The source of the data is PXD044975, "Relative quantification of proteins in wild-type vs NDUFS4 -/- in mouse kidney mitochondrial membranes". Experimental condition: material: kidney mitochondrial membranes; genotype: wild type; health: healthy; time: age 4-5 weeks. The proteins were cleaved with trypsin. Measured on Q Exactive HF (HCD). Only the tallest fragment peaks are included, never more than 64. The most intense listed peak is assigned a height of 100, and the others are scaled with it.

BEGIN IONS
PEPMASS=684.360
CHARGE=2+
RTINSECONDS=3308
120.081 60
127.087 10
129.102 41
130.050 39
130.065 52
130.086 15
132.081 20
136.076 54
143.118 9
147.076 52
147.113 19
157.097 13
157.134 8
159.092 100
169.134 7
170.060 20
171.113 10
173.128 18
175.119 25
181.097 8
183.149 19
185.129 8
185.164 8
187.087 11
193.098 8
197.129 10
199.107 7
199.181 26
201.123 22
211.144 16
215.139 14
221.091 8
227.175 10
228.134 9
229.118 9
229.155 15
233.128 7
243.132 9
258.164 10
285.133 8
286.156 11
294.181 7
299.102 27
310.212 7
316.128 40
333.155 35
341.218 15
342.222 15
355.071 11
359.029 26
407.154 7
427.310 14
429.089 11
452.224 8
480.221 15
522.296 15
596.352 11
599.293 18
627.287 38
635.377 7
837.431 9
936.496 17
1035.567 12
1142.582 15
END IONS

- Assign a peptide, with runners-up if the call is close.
  LNDHFPLVVWQ (confidence 0.99)

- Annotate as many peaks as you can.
  147.076 y1; 333.155 y2; 228.134 b2; 480.221 b4; 627.287 b5; 837.431 b7; 936.496 b8; 1035.567 b9; 130.050 y1-NH3; 316.128 y2-NH3; 452.224 a4; 599.293 a5; 310.212 PLV internal; 120.081 Imm-F; 159.092 Imm-W

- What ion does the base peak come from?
  The peak at m/z 159.092 belongs to Imm-W, i.e. the immonium ion of tryptophan.

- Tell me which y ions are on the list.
  y1 and y2.

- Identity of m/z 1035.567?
  m/z 1035.567 is labelled b9, which refers to the first 9 residues (LNDHFPLVV), charge 1+.

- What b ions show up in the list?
  b2, b4, b5, b7, b8 and b9.